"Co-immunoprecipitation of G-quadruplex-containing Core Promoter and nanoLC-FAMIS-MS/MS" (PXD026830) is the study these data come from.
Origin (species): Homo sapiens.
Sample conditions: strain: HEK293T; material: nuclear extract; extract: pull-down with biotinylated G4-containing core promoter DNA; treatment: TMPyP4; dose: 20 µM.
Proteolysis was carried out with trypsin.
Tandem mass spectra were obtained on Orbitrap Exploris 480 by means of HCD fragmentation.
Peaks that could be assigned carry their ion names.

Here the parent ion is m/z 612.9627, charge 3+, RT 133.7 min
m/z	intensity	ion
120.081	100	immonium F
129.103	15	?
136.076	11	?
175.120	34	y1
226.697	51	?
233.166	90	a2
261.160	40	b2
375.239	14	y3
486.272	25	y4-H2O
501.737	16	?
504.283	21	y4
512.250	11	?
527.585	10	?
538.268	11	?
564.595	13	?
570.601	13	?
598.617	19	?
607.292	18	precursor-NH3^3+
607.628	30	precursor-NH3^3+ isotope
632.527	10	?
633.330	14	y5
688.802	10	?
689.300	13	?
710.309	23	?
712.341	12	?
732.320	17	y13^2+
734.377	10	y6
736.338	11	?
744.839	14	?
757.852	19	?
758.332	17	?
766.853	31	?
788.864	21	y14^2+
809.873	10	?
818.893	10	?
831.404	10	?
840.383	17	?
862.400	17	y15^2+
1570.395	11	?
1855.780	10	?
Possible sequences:
1. LFIGGLSFETTEESLR + a potassium ion in place of a proton (+37.956 Da) (site open) - 90%
Source protein: Heterogeneous nuclear ribonucleoproteins A2/B1 (HNRNPA2B1, P22626)